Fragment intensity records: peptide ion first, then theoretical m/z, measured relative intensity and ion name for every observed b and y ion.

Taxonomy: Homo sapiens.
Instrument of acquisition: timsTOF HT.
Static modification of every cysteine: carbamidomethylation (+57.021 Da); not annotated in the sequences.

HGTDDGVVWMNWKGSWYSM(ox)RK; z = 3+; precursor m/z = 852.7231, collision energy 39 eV
606.76	999	b11++
682.28	319	b7
699.80	639	b12++
700.34	793	y5
781.35	556	b8
795.37	886	y12++
886.42	618	y6
1030.48	598	y8
1158.57	381	y9
1210.05	669	y20++
1212.51	340	b11

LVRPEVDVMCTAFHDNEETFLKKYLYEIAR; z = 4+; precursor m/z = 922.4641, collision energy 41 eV
369.26	306	b3
454.76	537	b8++
488.28	425	y4
520.28	362	b9++
528.30	262	y8++
592.35	587	y9++
651.35	206	y5
764.43	431	y6
809.45	312	b7
901.99	269	y14++
908.52	412	b8
927.49	287	y7
942.94	356	b16++
959.01	643	y15++
1007.46	312	b17++
1016.52	362	y16++
1039.56	219	b9
1055.59	375	y8
1071.98	181	b18++
1085.05	443	y17++
1122.51	269	b19++
1158.59	362	y18++
1183.68	431	y9
1196.04	337	b20++
1199.59	219	b10
1252.58	999	b21++
1300.64	206	b11
1518.74	312	b13

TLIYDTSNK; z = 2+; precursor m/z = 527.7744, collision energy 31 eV
348.19	482	y3
449.24	999	y4
564.26	388	y5
727.33	364	y6
840.41	423	y7

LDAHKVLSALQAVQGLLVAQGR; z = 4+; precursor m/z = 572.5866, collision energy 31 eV
431.24	674	y4
437.21	674	b4
530.30	465	y5
588.84	999	b11++
643.39	349	y6
766.43	779	b15++
813.49	697	y8
1040.62	314	y10
1176.67	697	b11

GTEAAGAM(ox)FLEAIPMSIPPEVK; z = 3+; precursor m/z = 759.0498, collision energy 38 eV
288.12	217	b3
359.16	117	b4
375.22	240	y3
430.19	293	b5
472.28	201	y4
487.21	222	b6
499.27	357	y9++
555.82	127	y10++
558.25	262	b7
569.33	999	y5
682.41	433	y6
705.29	219	b8
769.45	173	y7
852.36	163	b9
900.49	105	y8
965.44	92	b10
997.54	861	y9
1094.48	158	b11
1110.62	82	y10
1165.52	201	b12
1181.66	94	y11
1278.60	110	b13
1310.70	135	y12

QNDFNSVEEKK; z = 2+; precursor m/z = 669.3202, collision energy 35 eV
533.29	790	y4
632.36	741	y5
719.39	806	y6
833.44	999	y7
980.50	564	y8
1095.53	725	y9

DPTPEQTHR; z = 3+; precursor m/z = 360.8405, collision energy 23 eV
384.19	686	y6++
413.23	656	y3
434.72	850	y7++
541.28	492	y4
670.33	999	y5
767.38	418	y6

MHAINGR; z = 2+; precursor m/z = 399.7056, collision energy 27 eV
269.11	197	b2
340.14	98	b3
346.18	184	y3
459.27	120	y4
530.30	999	y5
567.27	96	b5
624.29	64	b6
667.36	190	y6

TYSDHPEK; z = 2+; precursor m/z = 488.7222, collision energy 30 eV
265.12	92	b2
276.16	52	y2
373.21	412	y3
467.18	62	b4
510.27	348	y4
604.24	114	b5
625.29	68	y5
701.29	39	b6
712.33	999	y6
830.33	54	b7
875.39	68	y7